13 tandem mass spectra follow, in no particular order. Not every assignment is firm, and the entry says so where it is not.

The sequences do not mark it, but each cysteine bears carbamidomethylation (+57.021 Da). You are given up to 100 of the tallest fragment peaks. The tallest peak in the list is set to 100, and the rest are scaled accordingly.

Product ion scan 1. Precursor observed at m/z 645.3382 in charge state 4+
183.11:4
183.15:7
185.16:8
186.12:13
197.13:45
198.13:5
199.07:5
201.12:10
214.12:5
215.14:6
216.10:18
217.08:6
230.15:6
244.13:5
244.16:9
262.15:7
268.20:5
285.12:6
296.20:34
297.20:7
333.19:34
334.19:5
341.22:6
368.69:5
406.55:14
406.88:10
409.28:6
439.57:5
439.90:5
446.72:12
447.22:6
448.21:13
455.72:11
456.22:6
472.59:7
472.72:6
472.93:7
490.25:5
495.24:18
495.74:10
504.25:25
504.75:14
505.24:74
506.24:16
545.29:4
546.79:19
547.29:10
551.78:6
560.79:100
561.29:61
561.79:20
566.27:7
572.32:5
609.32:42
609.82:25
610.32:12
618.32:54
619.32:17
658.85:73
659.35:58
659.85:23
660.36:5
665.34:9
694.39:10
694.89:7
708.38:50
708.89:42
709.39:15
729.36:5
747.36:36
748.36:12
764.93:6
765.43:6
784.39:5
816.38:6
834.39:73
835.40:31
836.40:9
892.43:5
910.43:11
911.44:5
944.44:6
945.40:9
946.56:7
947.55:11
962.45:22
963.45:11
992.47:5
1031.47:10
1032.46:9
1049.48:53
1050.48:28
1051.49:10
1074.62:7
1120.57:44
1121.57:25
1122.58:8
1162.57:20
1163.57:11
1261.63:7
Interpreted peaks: -
Best hit: no peptide assigned

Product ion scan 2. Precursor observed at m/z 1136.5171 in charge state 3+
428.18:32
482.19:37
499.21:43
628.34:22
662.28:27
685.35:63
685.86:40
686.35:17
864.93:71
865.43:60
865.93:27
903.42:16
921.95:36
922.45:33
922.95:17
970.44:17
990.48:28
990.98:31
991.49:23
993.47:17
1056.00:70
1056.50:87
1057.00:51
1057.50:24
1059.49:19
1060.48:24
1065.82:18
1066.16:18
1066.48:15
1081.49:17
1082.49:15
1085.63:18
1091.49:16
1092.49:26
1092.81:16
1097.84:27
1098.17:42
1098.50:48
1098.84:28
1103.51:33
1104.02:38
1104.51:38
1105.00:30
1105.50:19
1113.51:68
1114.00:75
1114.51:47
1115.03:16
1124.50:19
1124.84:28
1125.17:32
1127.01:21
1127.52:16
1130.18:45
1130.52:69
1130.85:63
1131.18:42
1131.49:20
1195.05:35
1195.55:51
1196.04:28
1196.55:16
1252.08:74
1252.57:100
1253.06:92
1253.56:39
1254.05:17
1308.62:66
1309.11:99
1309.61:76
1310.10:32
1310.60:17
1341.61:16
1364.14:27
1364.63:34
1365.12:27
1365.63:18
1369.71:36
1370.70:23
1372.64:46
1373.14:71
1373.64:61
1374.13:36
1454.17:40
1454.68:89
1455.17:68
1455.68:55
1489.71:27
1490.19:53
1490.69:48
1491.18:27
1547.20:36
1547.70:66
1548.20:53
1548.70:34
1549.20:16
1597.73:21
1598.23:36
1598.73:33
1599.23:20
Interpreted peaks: -
Best hit: unassigned

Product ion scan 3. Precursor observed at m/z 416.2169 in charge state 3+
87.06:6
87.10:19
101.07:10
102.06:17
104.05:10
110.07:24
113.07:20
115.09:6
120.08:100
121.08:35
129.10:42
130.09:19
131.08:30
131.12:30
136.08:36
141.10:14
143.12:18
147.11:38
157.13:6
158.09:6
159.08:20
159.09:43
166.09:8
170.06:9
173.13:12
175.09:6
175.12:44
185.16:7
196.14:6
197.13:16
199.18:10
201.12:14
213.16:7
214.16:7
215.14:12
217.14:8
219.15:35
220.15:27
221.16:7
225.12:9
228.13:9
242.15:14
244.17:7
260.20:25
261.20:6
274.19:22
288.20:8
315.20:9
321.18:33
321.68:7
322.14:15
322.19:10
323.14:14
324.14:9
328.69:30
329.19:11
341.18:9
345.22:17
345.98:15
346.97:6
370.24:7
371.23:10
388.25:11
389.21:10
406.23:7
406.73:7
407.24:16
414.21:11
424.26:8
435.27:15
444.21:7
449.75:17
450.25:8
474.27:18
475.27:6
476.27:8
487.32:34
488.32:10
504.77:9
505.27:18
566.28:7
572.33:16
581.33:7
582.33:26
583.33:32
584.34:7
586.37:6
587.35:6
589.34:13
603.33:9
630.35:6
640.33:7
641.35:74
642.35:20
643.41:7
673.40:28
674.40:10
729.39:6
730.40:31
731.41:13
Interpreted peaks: -
Best hit: no reliable match

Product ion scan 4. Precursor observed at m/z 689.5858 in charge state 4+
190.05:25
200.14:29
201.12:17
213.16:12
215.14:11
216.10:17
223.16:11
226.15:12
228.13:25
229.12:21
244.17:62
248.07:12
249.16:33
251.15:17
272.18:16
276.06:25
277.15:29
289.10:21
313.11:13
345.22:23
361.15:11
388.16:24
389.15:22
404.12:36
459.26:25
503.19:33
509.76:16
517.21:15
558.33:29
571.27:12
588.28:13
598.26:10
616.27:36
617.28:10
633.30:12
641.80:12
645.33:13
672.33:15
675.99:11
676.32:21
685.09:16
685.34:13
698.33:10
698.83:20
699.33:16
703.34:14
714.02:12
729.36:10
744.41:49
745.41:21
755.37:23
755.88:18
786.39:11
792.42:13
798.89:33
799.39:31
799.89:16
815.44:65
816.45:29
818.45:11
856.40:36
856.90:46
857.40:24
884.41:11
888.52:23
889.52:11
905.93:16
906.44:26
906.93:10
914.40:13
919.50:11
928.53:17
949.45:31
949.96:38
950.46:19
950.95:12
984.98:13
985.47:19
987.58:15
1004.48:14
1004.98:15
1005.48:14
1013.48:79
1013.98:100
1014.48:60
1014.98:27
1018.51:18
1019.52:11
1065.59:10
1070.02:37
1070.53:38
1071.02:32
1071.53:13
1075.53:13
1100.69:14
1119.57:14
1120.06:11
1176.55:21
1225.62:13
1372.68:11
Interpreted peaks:
- y2 +TR, 276.06
- y3 +K, 404.12
- y4 +L, 517.21
- y5 +V, 616.27
- y18(2+), 1070.02
- y21(3+) +GSL, 799.39
- y23(3+) +VA, 856.40
- b1 +[Acetyl]-F, 190.05
- b2 +V, 289.10
- b20(2+), 1120.06
- b21(2+) +L, 1176.55
- y5-H2O, 598.26
- prec-H2O(4+), 685.09
Best hit: [Acetyl]-FVAGSLAGATAQT[Phospho]IIY[Phospho]PM[Oxidation]EVLKTR, probability 45%; alternatively [Acetyl]-FVAGSLAGAT[Phospho]AQT[Phospho]IIYPM[Oxidation]EVLKTR, probability 35%

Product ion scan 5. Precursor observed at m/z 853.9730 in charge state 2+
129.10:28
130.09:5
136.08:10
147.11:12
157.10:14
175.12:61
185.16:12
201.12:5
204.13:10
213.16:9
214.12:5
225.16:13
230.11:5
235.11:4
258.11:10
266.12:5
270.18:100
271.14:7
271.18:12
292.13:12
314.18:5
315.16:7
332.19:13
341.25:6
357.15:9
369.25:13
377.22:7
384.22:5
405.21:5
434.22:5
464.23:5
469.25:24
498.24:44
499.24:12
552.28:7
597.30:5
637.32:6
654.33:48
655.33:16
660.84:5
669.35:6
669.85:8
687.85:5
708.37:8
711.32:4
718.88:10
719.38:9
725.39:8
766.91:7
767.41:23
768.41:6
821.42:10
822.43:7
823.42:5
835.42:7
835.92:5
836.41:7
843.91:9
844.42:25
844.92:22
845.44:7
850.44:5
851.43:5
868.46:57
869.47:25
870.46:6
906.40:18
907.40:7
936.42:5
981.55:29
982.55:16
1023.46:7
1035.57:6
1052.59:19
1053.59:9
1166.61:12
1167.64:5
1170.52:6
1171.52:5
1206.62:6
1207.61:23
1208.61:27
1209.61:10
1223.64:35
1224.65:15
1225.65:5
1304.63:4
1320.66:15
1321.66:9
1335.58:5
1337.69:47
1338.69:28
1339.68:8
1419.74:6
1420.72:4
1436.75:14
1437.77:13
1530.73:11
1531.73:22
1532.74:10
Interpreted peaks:
- y1 +R, 175.12
- y5, 654.33
- y6 +G, 711.32
- y9 +QAA, 981.55
- y11 +LI, 1207.61
- y12 +L, 1320.66
- y12(2+), 660.84
- b2 +EA, 201.12
- b3 +G, 258.11
- b5 +KL, 499.24
- b7 +LI, 725.39
- b10(2+) +QAA, 498.24
- b11 +G, 1052.59
- b15, 1531.73
- y1-H2O, 157.10
- y5-NH3, 637.32
- b4-NH3, 369.25
- b7-NH3, 708.37
- b11-NH3, 1035.57
- a3, 230.11
- prec-H2O(2+), 844.42
- y5 isotope, 655.33
- y9 isotope, 982.55
- b11 isotope, 1053.59
- y12 isotope, 1321.66
- b15 isotope, 1532.74
Best hit: EAGKLLIQAAGALS[Phospho]KR with an M+1 precursor, probability 98%
Molecular formula: C71H129N22O24P
Explained intensity: 33%
Cleavages seen: 8 of 15

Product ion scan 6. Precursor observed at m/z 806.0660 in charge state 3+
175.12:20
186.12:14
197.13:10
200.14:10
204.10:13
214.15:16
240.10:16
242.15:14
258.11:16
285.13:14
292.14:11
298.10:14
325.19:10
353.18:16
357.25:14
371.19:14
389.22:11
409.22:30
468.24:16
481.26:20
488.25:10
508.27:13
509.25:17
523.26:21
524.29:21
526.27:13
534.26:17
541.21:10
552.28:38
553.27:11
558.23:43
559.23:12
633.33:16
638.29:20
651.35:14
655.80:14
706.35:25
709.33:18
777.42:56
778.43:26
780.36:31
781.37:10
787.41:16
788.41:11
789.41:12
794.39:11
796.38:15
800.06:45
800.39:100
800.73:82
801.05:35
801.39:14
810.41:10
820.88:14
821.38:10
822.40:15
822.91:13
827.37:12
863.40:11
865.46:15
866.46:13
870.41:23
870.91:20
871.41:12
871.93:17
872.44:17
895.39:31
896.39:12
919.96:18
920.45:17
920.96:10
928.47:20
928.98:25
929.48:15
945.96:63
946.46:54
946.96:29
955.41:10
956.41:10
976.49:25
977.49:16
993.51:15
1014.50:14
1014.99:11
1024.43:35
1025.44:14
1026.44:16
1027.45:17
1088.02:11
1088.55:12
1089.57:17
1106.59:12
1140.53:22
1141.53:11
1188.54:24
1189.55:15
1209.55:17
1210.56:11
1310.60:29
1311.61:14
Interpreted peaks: -
Best hit: no peptide assigned

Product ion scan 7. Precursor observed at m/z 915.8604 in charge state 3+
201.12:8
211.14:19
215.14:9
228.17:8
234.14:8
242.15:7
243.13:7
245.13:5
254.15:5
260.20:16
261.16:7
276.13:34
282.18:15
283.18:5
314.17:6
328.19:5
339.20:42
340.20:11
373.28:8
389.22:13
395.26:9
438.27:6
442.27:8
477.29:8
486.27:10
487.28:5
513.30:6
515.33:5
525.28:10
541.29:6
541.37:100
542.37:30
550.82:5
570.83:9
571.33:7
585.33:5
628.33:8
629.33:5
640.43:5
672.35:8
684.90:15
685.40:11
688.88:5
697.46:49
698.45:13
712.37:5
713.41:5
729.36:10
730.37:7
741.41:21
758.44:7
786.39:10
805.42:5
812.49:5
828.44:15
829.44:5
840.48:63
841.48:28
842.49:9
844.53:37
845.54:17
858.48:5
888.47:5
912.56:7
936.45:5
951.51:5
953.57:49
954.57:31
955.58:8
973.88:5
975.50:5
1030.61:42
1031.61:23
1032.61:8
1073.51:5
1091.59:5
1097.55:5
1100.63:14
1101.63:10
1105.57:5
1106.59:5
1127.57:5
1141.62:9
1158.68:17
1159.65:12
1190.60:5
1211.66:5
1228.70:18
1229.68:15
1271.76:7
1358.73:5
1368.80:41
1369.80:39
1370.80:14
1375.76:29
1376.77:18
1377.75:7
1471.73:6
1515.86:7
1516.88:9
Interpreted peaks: -
Best hit: unidentified

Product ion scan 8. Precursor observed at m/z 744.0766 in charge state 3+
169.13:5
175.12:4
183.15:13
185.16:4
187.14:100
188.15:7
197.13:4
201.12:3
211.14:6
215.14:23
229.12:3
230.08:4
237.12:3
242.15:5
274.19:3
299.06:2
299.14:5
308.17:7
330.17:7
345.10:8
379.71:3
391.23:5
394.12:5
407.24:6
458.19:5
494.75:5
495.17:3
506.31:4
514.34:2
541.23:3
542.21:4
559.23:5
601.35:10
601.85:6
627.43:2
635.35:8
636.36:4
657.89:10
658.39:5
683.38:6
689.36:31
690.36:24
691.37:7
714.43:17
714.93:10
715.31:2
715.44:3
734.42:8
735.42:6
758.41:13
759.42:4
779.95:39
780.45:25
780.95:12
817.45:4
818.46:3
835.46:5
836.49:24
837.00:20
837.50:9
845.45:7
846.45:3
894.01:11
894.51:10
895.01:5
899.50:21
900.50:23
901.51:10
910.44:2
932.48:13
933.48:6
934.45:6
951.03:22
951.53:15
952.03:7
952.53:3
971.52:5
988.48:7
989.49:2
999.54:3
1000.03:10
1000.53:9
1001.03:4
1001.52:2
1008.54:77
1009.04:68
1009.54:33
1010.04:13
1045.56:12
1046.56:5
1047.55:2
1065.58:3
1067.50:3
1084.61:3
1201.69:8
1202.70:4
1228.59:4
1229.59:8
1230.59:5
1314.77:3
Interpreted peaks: -
Best hit: no peptide assigned

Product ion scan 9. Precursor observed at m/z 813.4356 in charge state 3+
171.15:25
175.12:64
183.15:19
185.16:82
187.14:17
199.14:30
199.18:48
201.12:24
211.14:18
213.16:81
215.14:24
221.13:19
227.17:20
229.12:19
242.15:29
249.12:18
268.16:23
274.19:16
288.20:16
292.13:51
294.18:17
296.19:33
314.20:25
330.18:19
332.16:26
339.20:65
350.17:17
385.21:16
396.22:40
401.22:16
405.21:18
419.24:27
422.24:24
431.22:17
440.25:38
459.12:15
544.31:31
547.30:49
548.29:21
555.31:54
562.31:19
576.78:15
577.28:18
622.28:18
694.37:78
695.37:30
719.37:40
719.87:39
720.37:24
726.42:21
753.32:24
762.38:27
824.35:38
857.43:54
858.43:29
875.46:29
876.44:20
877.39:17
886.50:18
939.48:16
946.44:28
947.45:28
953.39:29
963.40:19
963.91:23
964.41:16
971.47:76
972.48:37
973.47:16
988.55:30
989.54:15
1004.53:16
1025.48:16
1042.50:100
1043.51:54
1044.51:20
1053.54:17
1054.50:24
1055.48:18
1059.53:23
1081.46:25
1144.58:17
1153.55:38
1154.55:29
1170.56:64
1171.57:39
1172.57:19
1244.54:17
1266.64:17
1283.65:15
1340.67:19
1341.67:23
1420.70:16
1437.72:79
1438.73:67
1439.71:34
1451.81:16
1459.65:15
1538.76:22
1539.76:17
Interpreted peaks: -
Best hit: no reliable match

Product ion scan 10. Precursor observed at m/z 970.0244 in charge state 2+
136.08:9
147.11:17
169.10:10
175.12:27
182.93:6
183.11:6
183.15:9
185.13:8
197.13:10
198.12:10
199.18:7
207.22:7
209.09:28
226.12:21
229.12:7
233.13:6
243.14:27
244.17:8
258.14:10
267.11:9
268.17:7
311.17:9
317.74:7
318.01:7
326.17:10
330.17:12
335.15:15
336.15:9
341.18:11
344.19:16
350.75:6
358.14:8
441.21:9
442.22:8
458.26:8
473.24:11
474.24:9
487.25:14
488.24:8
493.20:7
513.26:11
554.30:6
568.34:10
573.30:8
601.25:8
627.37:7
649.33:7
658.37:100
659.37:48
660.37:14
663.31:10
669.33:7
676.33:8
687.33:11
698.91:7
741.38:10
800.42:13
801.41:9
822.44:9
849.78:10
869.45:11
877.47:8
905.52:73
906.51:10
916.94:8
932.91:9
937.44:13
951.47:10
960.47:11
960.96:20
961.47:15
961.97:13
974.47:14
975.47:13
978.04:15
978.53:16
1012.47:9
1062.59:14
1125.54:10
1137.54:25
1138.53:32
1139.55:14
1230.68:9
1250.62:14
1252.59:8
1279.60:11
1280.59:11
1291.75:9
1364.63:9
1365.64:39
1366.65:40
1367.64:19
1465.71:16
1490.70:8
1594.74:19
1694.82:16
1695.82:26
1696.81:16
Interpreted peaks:
- y1 +K, 147.11
- y4 +QAK, 474.24
- y5 +V, 573.30
- y7 +NL, 800.42
- y15(2+), 905.52
- b2 +EI, 243.14
- b10(2+), 627.37
- b11 +L, 1366.65
- b12 +V, 1465.71
- y2-NH3, 258.14
- y6-NH3, 669.33
- b7-H2O, 951.47
- prec-H2O(2+), 960.96
- b11 isotope, 1367.64
Best hit: EIKNY[Phospho]IQGINLVQAKK, probability 95%
Molecular formula: C84H144N23O27P
Explained intensity: 20%
Cleavages seen: 7 of 15
Protein: Large ribosomal subunit protein bL12m (MRPL12, P52815)

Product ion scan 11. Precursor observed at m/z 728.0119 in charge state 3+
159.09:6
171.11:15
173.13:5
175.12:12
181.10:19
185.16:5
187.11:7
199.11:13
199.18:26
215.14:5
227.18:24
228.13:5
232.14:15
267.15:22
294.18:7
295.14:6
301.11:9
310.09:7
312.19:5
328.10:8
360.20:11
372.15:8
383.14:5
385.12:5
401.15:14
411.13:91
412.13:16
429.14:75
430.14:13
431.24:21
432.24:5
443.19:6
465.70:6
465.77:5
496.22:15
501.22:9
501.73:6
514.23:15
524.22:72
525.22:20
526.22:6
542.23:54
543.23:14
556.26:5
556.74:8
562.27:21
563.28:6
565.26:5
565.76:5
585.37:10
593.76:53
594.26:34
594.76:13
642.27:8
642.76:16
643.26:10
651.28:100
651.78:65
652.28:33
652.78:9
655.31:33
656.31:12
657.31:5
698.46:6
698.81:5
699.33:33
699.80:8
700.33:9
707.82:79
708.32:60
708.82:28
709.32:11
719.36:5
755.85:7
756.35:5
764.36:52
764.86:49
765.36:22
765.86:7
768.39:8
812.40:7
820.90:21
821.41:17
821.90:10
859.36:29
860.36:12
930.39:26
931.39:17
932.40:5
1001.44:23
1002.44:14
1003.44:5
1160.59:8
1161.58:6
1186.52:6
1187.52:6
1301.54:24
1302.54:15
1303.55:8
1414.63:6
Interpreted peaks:
- y1 +R, 175.12
- y3(2+) +VS, 181.10
- y11(2+), 651.28
- y12 +N, 1414.63
- y12(2+), 707.82
- y13(2+) +L, 764.36
- y14(2+) +L, 820.90
- b1 +[Acetyl]-Q, 171.11
- b4 +GNS, 429.14
- b5 +L, 542.23
- b6 +L, 655.31
- b7 +L, 768.39
- b4-H2O, 411.13
- b5-H2O, 524.22
- b11-H3PO4(2+), 585.37
- a4, 401.15
- a5, 514.23
- b4 isotope, 430.14
- b5 isotope, 543.23
- b6 isotope, 656.31
Best hit: [Acetyl]-QGNSLLLNS[Phospho]AM[Oxidation]QPDLTVSR, probability 75%; alternatively [Acetyl]-QGNSLLLNSAM[Oxidation]QPDLTVS[Phospho]R, probability 15%; alternatively [Acetyl]-QGNSLLLNSAM[Oxidation]QPDLT[Phospho]VSR, probability 10%
Protein: Netrin receptor UNC5D (UNC5D, Q6UXZ4)

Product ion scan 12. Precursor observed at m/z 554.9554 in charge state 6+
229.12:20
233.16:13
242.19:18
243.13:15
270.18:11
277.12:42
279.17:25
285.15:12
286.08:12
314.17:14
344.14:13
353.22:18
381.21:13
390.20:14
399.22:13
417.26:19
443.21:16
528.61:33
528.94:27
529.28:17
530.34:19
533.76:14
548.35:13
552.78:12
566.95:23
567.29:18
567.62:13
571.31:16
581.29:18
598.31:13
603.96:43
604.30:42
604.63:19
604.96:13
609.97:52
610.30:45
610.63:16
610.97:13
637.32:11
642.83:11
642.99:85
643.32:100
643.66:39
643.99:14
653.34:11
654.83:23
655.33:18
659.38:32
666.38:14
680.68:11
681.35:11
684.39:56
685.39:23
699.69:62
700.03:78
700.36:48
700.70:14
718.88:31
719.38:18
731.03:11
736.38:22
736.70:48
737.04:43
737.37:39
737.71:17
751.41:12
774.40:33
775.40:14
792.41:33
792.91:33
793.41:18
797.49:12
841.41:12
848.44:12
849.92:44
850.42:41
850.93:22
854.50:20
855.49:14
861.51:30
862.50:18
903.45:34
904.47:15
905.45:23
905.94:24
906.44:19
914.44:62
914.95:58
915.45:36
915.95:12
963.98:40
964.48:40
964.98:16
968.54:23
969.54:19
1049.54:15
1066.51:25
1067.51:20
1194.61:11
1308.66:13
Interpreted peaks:
- y14(2+), 849.92
- y16(2+) +ID, 963.98
- b13(2+), 700.03
- b17(2+), 914.44
- b17(3+), 609.97
- b20(3+) +TNS[Phospho], 737.37
- y5-NH3, 653.34
- b2-H2O, 242.19
- b4-NH3, 443.21
- b7-NH3, 797.49
- y16(3+) or b18(3+), 643.32
Best hit: KMVTLIKPVVAAM[Oxidation]IDLSTNS[Phospho]GEFLHNLMR, probability 45%; alternatively KM[Oxidation]VTLIKPVVAAMIDLSTNS[Phospho]GEFLHNLMR, probability 25%; alternatively KM[Oxidation]VTLIKPVVAAMIDLST[Phospho]NSGEFLHNLMR, probability 20%; alternatively KM[Oxidation]VTLIKPVVAAMIDLS[Phospho]TNSGEFLHNLMR, probability 10%

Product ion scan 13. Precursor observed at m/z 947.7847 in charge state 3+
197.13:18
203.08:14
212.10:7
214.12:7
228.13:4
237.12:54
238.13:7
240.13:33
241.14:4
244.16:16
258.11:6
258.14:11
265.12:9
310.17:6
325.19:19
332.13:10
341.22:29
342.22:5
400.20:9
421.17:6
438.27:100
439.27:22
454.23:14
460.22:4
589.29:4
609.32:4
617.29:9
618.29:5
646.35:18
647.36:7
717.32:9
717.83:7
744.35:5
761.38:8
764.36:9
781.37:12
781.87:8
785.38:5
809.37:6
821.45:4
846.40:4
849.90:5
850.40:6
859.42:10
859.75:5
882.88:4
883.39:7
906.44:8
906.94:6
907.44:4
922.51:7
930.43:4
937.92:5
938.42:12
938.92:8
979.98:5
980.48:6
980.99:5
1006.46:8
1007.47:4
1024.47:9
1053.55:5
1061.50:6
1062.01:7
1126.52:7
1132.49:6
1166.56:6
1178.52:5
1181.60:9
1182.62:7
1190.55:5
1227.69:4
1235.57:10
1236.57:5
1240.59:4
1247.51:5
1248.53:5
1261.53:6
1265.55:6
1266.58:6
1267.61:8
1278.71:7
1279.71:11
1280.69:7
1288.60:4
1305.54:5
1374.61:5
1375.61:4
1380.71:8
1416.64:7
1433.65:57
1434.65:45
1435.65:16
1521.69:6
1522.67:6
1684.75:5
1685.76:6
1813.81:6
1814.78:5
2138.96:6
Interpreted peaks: -
Best hit: unknown

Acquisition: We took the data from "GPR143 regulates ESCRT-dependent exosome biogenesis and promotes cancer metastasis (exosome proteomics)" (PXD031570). Sample species: Homo sapiens. Data were collected on Q Exactive. Expect fragment mass errors of up to 0.5 m/z.